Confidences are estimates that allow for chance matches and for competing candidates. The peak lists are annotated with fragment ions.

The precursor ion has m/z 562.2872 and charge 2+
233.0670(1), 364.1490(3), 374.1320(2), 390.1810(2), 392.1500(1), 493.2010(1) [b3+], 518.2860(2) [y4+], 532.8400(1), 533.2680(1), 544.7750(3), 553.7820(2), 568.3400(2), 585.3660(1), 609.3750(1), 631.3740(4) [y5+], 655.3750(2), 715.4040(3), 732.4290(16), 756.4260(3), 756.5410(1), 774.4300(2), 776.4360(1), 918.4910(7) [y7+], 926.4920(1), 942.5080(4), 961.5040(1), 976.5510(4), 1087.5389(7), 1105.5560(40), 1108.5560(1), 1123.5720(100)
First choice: [Acetyl]-YWTLKNKE 75%
Precursor neutral mass: 1122.560 Da

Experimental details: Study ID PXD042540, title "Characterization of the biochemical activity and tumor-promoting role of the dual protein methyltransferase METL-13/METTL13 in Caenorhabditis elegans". Organism of origin: Caenorhabditis elegans. Enzymatic digestion was performed using Glu-C.